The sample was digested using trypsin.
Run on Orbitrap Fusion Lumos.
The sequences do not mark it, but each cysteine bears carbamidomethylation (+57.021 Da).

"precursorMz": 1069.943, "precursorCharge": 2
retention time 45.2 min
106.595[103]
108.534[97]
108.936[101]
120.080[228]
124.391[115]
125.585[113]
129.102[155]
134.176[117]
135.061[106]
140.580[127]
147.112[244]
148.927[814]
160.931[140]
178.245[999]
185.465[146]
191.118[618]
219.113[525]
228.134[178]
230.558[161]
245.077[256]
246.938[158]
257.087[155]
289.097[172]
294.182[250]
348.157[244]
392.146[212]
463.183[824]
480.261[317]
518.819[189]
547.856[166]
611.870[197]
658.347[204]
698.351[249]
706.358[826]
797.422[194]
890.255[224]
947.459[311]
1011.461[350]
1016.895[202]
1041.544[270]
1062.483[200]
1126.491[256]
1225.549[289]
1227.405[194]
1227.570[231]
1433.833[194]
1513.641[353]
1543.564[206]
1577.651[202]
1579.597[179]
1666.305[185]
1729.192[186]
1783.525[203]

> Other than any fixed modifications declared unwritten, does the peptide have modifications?
Yes. Modification(s): oxidation on M12.

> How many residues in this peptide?
Its length is 17 residues.

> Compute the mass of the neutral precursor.
(m/z − 1.00728) × 2 = 2137.871 Da.

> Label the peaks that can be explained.
ion	m/z
y1+	147.11
y2+	294.18
y3+	480.26
y5+	706.36
y8+	1011.46
y9+	1126.49
y12+	1577.65
b2+	219.11
b3+	348.16
b4+	463.18
y1-H2O+	129.10
y8-CH4SO+	947.46
y10-CH4SO+	1225.55
y12-CH4SO+	1513.64
a2+	191.12
int FED	392.15
Imm-F	120.08

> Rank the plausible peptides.
AFEDVCQYDGTM(+15.99)PEWFK
Confidence: 0.99

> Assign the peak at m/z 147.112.
Ion y1+ is the peak at m/z 147.112: the last residue (K), charge 1+.

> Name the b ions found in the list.
b2, b3 and b4.

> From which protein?
Nitroreductase (CUC04_02240, A0A2G9IF04), residues 143 to 159; the same sequence is also encoded elsewhere (other genes: 2).

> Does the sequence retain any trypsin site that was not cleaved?
The peptide contains none.